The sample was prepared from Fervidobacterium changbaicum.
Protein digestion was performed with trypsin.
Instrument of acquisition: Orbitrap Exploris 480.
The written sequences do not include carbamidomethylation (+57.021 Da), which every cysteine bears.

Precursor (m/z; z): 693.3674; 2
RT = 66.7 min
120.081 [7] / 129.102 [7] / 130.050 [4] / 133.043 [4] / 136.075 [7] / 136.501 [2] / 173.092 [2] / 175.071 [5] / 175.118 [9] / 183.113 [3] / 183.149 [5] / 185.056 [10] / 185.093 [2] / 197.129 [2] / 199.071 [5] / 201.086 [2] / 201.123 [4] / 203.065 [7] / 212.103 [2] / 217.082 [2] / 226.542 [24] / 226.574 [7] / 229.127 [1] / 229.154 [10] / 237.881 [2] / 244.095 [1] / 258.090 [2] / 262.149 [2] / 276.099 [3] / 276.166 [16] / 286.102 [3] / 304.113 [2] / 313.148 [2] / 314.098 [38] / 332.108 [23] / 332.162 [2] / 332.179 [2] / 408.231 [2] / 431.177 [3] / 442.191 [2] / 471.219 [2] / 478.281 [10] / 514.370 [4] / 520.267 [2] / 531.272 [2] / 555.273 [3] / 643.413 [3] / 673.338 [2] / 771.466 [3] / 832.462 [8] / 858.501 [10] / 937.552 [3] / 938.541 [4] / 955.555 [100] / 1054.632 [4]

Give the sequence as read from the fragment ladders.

From precursor m/z 693.3674 and charge 2+, the neutral mass comes to 1384.720 Da.

y series, reading in from the C-terminus, initial value water plus a proton (19.018):
y1 175.118: +156.100 = R
y(n) 514.370: +339.252 = residues left unassigned
y(n) 643.413: +129.043 = E
y(n) 771.466: +128.053 = Q
y(n) 858.501: +87.035 = S
y(n) 955.555: +97.054 = P
y(n) 1054.632: +99.077 = V
From: last y ion; to: whole peptide (MH+); difference: 331.10 = residues left unassigned

b series | from N-terminus | start H+ (1.007):
b2 203.065: +202.058 = a gap consistent with A + M, or D + S
b3 332.108: +129.043 = E
b4 431.177: +99.069 = V

Result: [202.058 Da]EVPSQE[339.252 Da]R, incomplete where a mass is shown.

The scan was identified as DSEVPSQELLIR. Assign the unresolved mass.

The gap of 202.058 is DS, calculated 202.059.
The gap of 339.252 is LLI, calculated 339.252.
Whole peptide: calculated 1384.720 Da, measured 1384.720.

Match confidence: almost certain
Labelled peaks:
| m/z | ion |
|---|---|
| 175.118 | y1 |
| 514.370 | y4 |
| 643.413 | y5 |
| 771.466 | y6 |
| 858.501 | y7 |
| 955.555 | y8 |
| 478.281 | y8^2 |
| 1054.632 | y9 |
| 203.065 | b2 |
| 332.108 | b3 |
| 431.177 | b4 |
| 937.552 | y8-H2O |
| 185.056 | b2-H2O |
| 314.098 | b3-H2O |
| 175.071 | a2 |
| 304.113 | a3 |
| 185.093 | int PS |
| 197.129 | int VP |
| 199.071 | int SE-H2O |
| 217.082 | int SE |
| 313.148 | int PSQ |
| 442.191 | int PSQE |
| 555.273 | int PSQEL |